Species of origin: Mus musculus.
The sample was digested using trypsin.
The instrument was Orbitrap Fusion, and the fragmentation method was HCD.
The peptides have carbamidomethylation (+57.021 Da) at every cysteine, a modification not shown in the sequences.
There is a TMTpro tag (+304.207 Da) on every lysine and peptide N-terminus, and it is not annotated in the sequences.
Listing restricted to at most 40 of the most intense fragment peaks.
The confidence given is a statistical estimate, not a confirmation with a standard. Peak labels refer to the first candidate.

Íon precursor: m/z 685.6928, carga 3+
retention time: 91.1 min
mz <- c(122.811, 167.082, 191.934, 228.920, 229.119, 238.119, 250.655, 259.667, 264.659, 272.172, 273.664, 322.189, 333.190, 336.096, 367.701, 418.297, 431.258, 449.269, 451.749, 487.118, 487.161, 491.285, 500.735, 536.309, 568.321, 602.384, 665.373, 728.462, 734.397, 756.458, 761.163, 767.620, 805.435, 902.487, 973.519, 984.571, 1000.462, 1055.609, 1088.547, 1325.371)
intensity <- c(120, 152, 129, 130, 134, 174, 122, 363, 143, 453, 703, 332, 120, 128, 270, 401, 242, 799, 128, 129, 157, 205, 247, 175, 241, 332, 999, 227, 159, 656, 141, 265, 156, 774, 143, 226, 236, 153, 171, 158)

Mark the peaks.
272.17 (y2), 568.32 (y5), 665.37 (y6), 333.19 (y6++), 1000.46 (y9), 500.74 (y9++), 449.27 (b2), 756.46 (b5), 984.57 (b7), 1055.61 (b8), 734.40 (y7-H3PO4), 367.70 (y7-H3PO4++), 805.44 (y8-H3PO4), 902.49 (y9-H3PO4), 451.75 (y9-H3PO4++), 973.52 (y10-H3PO4), 1088.55 (y11-H3PO4), 431.26 (b2-H2O), 728.46 (a5), 229.12 (internal LD), 336.10 (internal PAS[+79.9663]), 536.31 (internal PPLLD)

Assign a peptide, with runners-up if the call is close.
GSPPLLDAPAS[+79.9663]PPQAPR
Estimated confidence: 99%

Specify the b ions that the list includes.
b2, b5, b7 and b8.

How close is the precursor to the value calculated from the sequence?
The m/z should be 685.6914 in theory, so the error is +2.1 ppm.